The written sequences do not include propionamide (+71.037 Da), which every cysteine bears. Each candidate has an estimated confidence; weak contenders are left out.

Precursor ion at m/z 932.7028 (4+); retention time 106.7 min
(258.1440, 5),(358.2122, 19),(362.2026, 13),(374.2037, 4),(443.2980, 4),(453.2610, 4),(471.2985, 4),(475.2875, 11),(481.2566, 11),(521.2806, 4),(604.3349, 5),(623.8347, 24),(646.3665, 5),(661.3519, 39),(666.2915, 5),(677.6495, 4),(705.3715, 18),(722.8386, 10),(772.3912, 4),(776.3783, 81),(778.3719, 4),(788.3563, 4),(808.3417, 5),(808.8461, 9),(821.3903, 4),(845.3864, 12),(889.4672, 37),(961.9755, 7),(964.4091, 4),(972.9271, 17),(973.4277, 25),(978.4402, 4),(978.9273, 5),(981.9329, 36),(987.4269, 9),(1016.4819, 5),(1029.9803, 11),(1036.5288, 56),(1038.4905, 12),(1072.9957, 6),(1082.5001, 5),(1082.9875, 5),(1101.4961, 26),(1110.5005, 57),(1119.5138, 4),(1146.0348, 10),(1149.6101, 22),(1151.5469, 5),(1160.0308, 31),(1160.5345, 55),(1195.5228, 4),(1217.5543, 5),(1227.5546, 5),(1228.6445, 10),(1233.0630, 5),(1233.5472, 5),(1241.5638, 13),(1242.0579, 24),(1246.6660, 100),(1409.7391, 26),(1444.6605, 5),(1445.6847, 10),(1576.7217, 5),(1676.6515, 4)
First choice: VFPHPQDCAQHLMNGDTLSGVYPIFLN(deam)GELSQK, near certain, 99%
Modified residues: deamidation on N27 | Molecular formula: C166H251N43O51S2 | Theoretical neutral mass: 3726.7811 Da | Error: +0.3 ppm | Share of listed intensity explained: 87% | Cleavages seen: 19 of 32 | Protein: Tenascin-R (TNR, Q92752) | Species: Homo sapiens | Neutral mass: 3726.782 Da | Order not fixed by the main ion series: V1-H4, P5-D7, C8-H11, G15-T17, S19-G20, S31-K33
Fragment annotation:
y11	1246.6660
y7	776.3783
b20 2+	1110.5005
y9	1036.5288
b21 2+ 13C	1160.5345
y6	661.3519
y8	889.4672
b17 2+	981.9329
b21 2+	1160.0308
y12	1409.7391
b20-H2O 2+	1101.4961
b17-NH3 2+	973.4277
y11 2+	623.8347
b22 2+ 13C	1242.0579
y10	1149.6101
int(PIF)	358.2122
y12 2+	705.3715
b17-H2O 2+	972.9271
y3	362.2026
b22 2+	1241.5638
b14 2+	845.3864
b18 2+	1038.4905
b4	481.2566
b18-NH3 2+	1029.9803
y4	475.2875
b12 2+	722.8386
y26-NH3 2+	1445.6847
y11-H2O	1228.6445
b19-H2O 2+	1072.9957
y2-NH3	258.1440
b22-NH3 2+	1233.0630
b12	1444.6605
b11 2+	666.2915
y5	604.3349
a4	453.2610
b13 2+	788.3563
b7	821.3903
int(PIFL)	471.2985

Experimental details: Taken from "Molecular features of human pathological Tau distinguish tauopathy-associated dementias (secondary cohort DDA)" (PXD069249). Source species: Homo sapiens. Recorded for this sample: material: brain tissue, Brodmann area 39; extract: sarkosyl-insoluble fraction; clinical group: progressive supranuclear palsy. Proteolysis was carried out with trypsin. For these measurements the instrument was Q Exactive HF and fragmentation was done by HCD.